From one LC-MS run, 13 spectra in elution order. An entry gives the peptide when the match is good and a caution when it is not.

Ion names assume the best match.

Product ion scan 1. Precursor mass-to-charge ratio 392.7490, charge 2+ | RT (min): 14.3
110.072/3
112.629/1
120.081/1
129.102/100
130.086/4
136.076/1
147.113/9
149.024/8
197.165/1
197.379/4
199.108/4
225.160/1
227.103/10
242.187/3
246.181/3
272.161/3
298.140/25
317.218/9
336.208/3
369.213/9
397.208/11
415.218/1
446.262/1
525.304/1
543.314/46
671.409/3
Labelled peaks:
y1+ +K 147.113
y2+ +V 246.181
y3+ +A 317.218
y4+ +E 446.262
y5+ +P 543.314
y5++ 272.161
y6+ +K 671.409
y6++ 336.208
b2+ +IK 242.187
y1-H2O+ 129.102
y1-NH3+ 130.086
y5-H2O+ 525.304
b2-NH3+ 225.160
PEA internal 298.140
PEAV internal 397.208
Putative peptide: IKPEAVK, 99%
Modified residues: none; Formula: C36H65N9O10; Monoisotopic mass: 783.4854 Da; Precursor mass error: -2.5 ppm; Matched intensity: 84%; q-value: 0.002; From protein: Galectin-10 (CLC, Q05315); Protein positions: 116-122

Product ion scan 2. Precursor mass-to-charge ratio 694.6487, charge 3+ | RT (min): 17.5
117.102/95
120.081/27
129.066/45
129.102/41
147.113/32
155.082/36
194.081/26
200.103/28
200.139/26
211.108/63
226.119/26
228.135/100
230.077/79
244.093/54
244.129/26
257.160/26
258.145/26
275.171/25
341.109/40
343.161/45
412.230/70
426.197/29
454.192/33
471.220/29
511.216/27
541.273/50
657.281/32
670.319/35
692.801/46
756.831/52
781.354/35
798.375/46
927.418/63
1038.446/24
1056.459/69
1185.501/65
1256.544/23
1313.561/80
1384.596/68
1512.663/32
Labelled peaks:
y1+ +K 147.113
y2+ +Q 275.171
y3+ +H 412.230
y4+ +E 541.273
y5+ +E 670.319
y6+ +Q 798.375
y7+ +E 927.418
y8+ +E 1056.459
y9+ +E 1185.501
y10+ +A 1256.544
y11+ +G 1313.561
y11++ 657.281
y12+ +A 1384.596
y12++ 692.801
y14+ +GA 1512.663
y14++ 756.831
b2+ +VQ 228.135
b3+ +D 343.161
y1-H2O+ 129.102
y2-H2O+ 257.160
y2-NH3+ 258.145
y6-NH3+ 781.354
y8-H2O+ 1038.446
b2-NH3+ 211.108
a2+ 200.139
GA internal 129.066
GAA internal 200.103
DN internal 230.077
QD internal 244.093
QDNL internal 471.220
Putative peptide: VQDNLGAAGAEEEQEEHQK, 99%
Modified residues: none; Formula: C84H132N26O36; Monoisotopic mass: 2080.9298 Da; Precursor mass error: -2.6 ppm; Matched intensity: 80%; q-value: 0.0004; From protein: Lymphocyte-specific protein 1 (LSP1, P33241); Protein positions: 151-169; Specificity: one end was not made by the enzyme

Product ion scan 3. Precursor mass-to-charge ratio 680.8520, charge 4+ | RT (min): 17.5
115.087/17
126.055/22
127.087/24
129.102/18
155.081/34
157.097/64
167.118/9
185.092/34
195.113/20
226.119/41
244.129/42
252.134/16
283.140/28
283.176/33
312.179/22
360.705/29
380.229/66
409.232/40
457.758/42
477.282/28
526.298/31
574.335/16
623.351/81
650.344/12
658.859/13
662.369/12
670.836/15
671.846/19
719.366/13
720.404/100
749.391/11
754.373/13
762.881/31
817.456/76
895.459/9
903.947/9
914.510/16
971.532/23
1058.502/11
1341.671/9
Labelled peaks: -
Putative peptide: none found

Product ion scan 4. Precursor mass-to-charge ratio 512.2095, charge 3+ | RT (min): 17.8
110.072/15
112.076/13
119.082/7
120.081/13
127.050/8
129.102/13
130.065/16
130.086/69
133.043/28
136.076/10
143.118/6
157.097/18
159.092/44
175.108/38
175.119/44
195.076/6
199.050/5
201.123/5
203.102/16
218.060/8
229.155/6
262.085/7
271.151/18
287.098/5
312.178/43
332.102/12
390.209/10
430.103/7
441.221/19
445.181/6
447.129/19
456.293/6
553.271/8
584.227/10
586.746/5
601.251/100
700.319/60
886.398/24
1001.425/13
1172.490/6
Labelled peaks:
y1+ +R 175.119
y2+ +H 312.178
y3+ +E 441.221
y4+ +C[+57.0215] 601.251
y5+ +V 700.319
y6+ +W 886.398
y7+ +D 1001.425
y9+ +GN 1172.490
y9++ 586.746
b2+ +TT 203.102
y4-NH3+ 584.227
a2+ 175.108
C[+57.0215]G internal 218.060
TC[+57.0215] internal 262.085
GND internal 287.098
C[+57.0215]GN internal 332.102
C[+57.0215]GND internal 447.129
immonium H 110.072
immonium C(cam) 133.043
immonium W 159.092
Putative peptide: TTC[+57.0215]GNDWVC[+57.0215]EHR, 99%
Modified residues: carbamidomethylation on C3 and carbamidomethylation on C9; Formula: C61H91N21O22S2; Monoisotopic mass: 1533.6089 Da; Precursor mass error: -1.4 ppm; Matched intensity: 67%; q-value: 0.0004; Specificity: one end was not made by the enzyme

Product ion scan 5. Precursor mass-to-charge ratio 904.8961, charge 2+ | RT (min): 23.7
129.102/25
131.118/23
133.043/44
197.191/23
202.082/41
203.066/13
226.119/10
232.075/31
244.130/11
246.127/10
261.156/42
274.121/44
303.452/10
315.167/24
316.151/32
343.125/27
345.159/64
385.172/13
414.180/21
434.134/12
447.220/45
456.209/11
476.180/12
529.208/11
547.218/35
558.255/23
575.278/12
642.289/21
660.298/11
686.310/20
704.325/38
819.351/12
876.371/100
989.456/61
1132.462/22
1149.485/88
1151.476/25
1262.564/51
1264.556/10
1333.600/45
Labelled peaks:
y2+ +NK 261.156
y4+ +GE 447.220
y5+ +Q 575.278
y6+ +E 704.325
y7+ +D 819.351
y8+ +G 876.371
y9+ +I 989.456
y10+ +C[+57.0215] 1149.485
y11+ +L 1262.564
y12+ +A 1333.600
b2+ +SN[+0.9840] 203.066
b3+ +L 316.151
b4+ +C[+57.0215] 476.180
b5+ +A 547.218
b6+ +L 660.298
y1-H2O+ 129.102
y2-NH3+ 244.130
y5-NH3+ 558.255
y6-H2O+ 686.310
y10-NH3+ 1132.462
b5-H2O+ 529.208
b6-H2O+ 642.289
C[+57.0215]A internal 232.075
LC[+57.0215]-CO internal 246.127
LC[+57.0215] internal 274.121
LC[+57.0215]A internal 345.159
immonium C(cam) 133.043
Putative peptide: SN[+0.9840]LC[+57.0215]ALC[+57.0215]IGDEQGENK, 95%
Modified residues: deamidation on N2, carbamidomethylation on C4 and carbamidomethylation on C7; Formula: C71H117N21O30S2; Monoisotopic mass: 1807.7717 Da; Precursor mass error: +3.3 ppm; Matched intensity: 79%; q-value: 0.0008; From protein: Lactotransferrin (LTF, P02788); Protein positions: 520-535

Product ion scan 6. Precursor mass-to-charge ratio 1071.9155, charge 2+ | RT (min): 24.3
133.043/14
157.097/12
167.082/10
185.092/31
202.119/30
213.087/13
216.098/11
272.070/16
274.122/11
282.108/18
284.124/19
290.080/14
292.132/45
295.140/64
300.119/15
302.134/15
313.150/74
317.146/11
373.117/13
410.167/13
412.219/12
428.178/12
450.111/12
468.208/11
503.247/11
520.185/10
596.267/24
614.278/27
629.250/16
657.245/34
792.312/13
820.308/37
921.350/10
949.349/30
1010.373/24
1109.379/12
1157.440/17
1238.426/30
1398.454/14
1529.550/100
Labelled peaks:
y2+ +C[+57.0215]I 292.132
y7+ 1010.373
y8+ +F 1157.440
y11+ +PC[+57.0215]D 1529.550
y14++ +PSQ 921.350
b3+ +VSD 302.134
b6+ +PSQ 614.278
y2-H2O+ 274.122
y12-H2O++ 820.308
b3-H2O+ 284.124
b5-H2O+ 468.208
b6-H2O+ 596.267
SDP-H2O internal 282.108
PSQ-H2O internal 295.140
SDP internal 300.119
PSQ internal 313.150
PC[+57.0215]D internal 373.117
DPSQ internal 428.178
C[+57.0215]EC[+57.0215] internal 450.111
PC[+57.0215]DF internal 520.185
PC[+57.0215]DFH internal 657.245
immonium C(cam) 133.043
Putative peptide: VSDPSQPC[+57.0215]DFHYEC[+57.0215]EC[+57.0215]I, 90%
Modified residues: carbamidomethylation on C8, carbamidomethylation on C14 and carbamidomethylation on C16; Formula: C89H127N23O33S3; Monoisotopic mass: 2141.8129 Da; Precursor mass error: +1.7 ppm; Matched intensity: 67%; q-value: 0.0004; From protein: Mucin-5B (MUC5B, Q9HC84); Protein positions: 5058-5074; Specificity: one end was not made by the enzyme

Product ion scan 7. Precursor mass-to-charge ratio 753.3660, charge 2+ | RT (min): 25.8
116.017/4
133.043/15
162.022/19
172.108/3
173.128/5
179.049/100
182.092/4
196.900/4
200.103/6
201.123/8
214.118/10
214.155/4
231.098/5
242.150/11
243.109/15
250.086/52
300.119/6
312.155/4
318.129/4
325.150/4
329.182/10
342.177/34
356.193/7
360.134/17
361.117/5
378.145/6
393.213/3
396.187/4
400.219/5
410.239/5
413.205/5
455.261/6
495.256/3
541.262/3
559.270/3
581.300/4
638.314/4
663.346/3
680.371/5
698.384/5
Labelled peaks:
y1+ +C[+57.0215] 179.049
y2+ +A 250.086
y3+ +Q 378.145
b2+ +VN 214.118
b3+ +Q 342.177
b4+ +I 455.261
b7+ +GSV 698.384
y3-H2O+ 360.134
y3-NH3+ 361.117
b3-NH3+ 325.150
b5-NH3+ 495.256
b6-H2O+ 581.300
b7-H2O+ 680.371
QA-CO internal 172.108
VT-CO internal 173.128
QA internal 200.103
VT internal 201.123
QI-CO internal 214.155
TE internal 231.098
QI internal 242.150
NQ internal 243.109
TES-H2O internal 300.119
TES internal 318.129
SIQ internal 329.182
NQI internal 356.193
SIQA internal 400.219
immonium C(cam) 133.043
Putative peptide: VNQIGSVTESIQAC[+57.0215], 50%; or VNQIGSVTESLQAC[+57.0215], 50%

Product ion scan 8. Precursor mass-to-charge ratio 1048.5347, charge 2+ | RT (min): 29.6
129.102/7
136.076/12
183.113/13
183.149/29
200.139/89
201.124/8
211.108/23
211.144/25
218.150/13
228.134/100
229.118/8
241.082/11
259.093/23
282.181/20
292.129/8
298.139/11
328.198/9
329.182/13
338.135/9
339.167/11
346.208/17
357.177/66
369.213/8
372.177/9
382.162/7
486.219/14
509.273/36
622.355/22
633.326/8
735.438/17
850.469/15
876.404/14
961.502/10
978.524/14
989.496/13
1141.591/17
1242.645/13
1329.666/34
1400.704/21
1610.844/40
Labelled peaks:
y2+ +AK 218.150
y3+ +Q 346.208
y4+ +Y 509.273
y5+ +L 622.355
y6+ +I 735.438
y7+ +D 850.469
y8+ +Q 978.524
y9+ +Y 1141.591
y10+ +T 1242.645
y11+ +S 1329.666
y12+ +A 1400.704
y14+ +PL 1610.844
b2+ +NL 228.134
b3+ +E 357.177
b4+ +E 486.219
y1-H2O+ 129.102
y2-NH3+ 201.124
y3-H2O+ 328.198
y8-NH3+ 961.502
b2-NH3+ 211.108
b3-H2O+ 339.167
a2+ 200.139
a3+ 329.182
PL-CO internal 183.149
PL internal 211.144
DI internal 229.118
EE-H2O internal 241.082
EE internal 259.093
PLA internal 282.181
YQ internal 292.129
PLAS internal 369.213
LEE internal 372.177
PLASTY internal 633.326
immonium Y 136.076
Putative peptide: NLEEPLASTYQDILYQAK, 99%
Modified residues: none; Formula: C94H146N22O32; Monoisotopic mass: 2095.0474 Da; Precursor mass error: +3.6 ppm; Matched intensity: 92%; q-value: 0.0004; From protein: Ras GTPase-activating-like protein IQGAP1 (IQGAP1, P46940); Protein positions: 249-266; Specificity: one end was not made by the enzyme

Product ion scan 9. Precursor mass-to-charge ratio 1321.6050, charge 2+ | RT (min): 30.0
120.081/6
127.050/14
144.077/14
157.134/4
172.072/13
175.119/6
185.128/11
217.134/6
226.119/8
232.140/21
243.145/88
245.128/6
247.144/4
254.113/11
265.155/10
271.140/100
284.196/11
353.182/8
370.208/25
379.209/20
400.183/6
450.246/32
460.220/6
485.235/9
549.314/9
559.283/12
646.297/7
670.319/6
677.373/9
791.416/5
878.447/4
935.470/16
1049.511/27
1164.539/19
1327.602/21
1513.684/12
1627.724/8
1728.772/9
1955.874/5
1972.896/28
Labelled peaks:
y1+ +R 175.119
y2+ +G 232.140
y3+ +F 379.209
y4+ +A 450.246
y5+ +V 549.314
y6+ +Q 677.373
y7+ +N 791.416
y8+ +S 878.447
y9+ +G 935.470
y10+ +N 1049.511
y11+ +D 1164.539
y12+ +Y 1327.602
y13+ +W 1513.684
y14+ +N 1627.724
y15+ +T 1728.772
y17+ +PF 1972.896
b1+ +[+57.0215]-N 172.072
b2+ +V 271.140
b3+ +V 370.208
b4+ +D 485.235
b6+ +GQ 670.319
y17-NH3+ 1955.874
b2-NH3+ 254.113
b3-NH3+ 353.182
a1+ 144.077
a2+ 243.145
PF-CO internal 217.134
QP internal 226.119
PF internal 245.128
VDGQ internal 400.183
PFTN internal 460.220
PFTNW internal 646.297
immonium F 120.081
Putative peptide: [+57.0215]-NVVDGQPFTNWYDNGSNQVAFGR, 90%
Modified residues: carbamidomethylation on the N-terminus; Formula: C116H164N34O38; Monoisotopic mass: 2641.1946 Da; Precursor mass error: +0.3 ppm; Matched intensity: 90%; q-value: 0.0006

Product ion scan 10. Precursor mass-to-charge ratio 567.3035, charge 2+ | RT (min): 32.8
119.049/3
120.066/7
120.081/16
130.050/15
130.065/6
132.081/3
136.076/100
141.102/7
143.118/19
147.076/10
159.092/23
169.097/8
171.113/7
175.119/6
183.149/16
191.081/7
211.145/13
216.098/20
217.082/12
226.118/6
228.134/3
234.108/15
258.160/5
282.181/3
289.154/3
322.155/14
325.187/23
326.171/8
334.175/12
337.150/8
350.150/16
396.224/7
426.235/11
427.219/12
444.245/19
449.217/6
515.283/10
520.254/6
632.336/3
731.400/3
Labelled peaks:
y1+ +T 120.066
y2+ +N 234.108
y4+ +PL 444.245
y5+ +A 515.283
b2+ +GL 171.113
b3+ +Y 334.175
b4+ +W 520.254
y2-H2O+ 216.098
y2-NH3+ 217.082
y4-H2O+ 426.235
y4-NH3+ 427.219
a2+ 143.118
AP-CO internal 141.102
AP internal 169.097
PL-CO internal 183.149
PL internal 211.145
LN internal 228.134
APL internal 282.181
YW-CO internal 322.155
PLN internal 325.187
YW internal 350.150
APLN internal 396.224
YWV internal 449.217
immonium Y 136.076
immonium W 159.092
Putative peptide: GLYWVAPLNT, 99%
Modified residues: none; Formula: C55H80N12O14; Monoisotopic mass: 1132.5917 Da; Precursor mass error: +0.7 ppm; Matched intensity: 79%; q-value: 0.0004; From protein: Olfactomedin-4 (OLFM4, Q6UX06); Protein positions: 286-295; Specificity: one end was not made by the enzyme

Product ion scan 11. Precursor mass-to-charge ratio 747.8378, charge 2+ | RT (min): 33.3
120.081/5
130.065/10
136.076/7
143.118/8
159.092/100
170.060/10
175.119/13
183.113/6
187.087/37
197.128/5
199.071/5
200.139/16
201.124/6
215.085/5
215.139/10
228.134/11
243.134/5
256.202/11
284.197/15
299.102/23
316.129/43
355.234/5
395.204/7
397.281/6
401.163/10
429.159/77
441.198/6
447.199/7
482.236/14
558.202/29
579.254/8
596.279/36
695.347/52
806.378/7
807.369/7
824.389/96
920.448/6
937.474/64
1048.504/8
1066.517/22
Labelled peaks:
y1+ +R 175.119
y3+ +GY 395.204
y4+ +S 482.236
y5+ +N 596.279
y6+ +V 695.347
y7+ +E 824.389
y8+ +I 937.474
y9+ +E 1066.517
b3+ +C[+39.9949]VW 429.159
b4+ +E 558.202
y5-NH3+ 579.254
y7-H2O+ 806.378
y7-NH3+ 807.369
y8-NH3+ 920.448
y9-H2O+ 1048.504
a2+ 215.085
a3+ 401.163
EI-CO internal 215.139
EI internal 243.134
WE internal 316.129
immonium Y 136.076
immonium W 159.092
Putative peptide: C[+39.9949]VWEIEVNSGYR, 70%

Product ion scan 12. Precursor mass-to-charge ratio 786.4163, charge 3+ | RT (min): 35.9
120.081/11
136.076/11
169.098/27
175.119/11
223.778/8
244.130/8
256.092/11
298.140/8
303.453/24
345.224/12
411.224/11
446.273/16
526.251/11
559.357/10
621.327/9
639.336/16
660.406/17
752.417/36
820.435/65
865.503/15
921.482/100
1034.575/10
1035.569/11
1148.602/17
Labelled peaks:
y1+ +R 175.119
y3+ +GL 345.224
y4+ +T 446.273
y5+ +L 559.357
y6+ +T 660.406
y7+ +C[+57.0215] 820.435
y8+ +T 921.482
y9+ +L 1034.575
y10+ +N 1148.602
b2+ +PA 169.098
b4+ +LE 411.224
b5+ +D 526.251
b6+ +L 639.336
b7+ +L 752.417
b8+ +L 865.503
b6-H2O+ 621.327
Putative peptide: PALEDLLLGSEANLTC[+57.0215]TLTGLR, 99%
Modified residues: carbamidomethylation on C16; Formula: C101H173N27O35S; Monoisotopic mass: 2356.2308 Da; Precursor mass error: -1.6 ppm; Matched intensity: 81%; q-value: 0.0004

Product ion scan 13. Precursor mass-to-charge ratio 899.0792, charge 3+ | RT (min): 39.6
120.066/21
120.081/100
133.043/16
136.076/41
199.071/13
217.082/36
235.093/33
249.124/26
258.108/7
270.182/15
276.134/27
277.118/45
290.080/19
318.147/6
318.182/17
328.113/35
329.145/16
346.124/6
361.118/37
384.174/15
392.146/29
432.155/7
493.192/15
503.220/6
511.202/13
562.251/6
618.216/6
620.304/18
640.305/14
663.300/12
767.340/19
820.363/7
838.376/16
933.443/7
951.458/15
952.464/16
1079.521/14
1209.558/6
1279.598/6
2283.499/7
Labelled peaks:
y1+ +T 120.066
y2+ +D 235.093
y4+ +FE 511.202
b2+ +FQ 276.134
b6+ 620.304
b7+ +M[+15.9949] 767.340
b8+ +A 838.376
b9+ +L 951.458
b10+ +Q 1079.521
b12+ +EA 1279.598
y2-H2O+ 217.082
y3-H2O+ 346.124
y4-H2O+ 493.192
y6-H2O+ 663.300
b5-H2O+ 503.220
b8-H2O+ 820.363
b9-H2O+ 933.443
FE-CO internal 249.124
QE internal 258.108
LVG internal 270.182
FE internal 277.118
C[+57.0215]E internal 290.080
AVM[+15.9949] internal 318.147
GLF internal 318.182
QEA internal 329.145
EAC[+57.0215] internal 361.118
FED internal 392.146
AC[+57.0215]EA internal 432.155
immonium F 120.081
immonium C(cam) 133.043
immonium Y 136.076
b9+ isotope 952.464
Putative peptide: FQSSAVM[+15.9949]ALQEAC[+57.0215]EAYLVGLFEDT, 90%
Modified residues: oxidation on M7 and carbamidomethylation on C13; Formula: C118H179N27O41S2; Monoisotopic mass: 2694.2193 Da; Precursor mass error: -1.3 ppm; Matched intensity: 87%; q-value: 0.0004; From protein: Histone H3.1 (H3C1, P68431); Protein positions: 85-108; Specificity: one end was not made by the enzyme

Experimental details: The sample originates from Homo sapiens. Sample conditions: material: sputum. Proteolysis was carried out with trypsin. For these measurements the instrument was Q Exactive HF.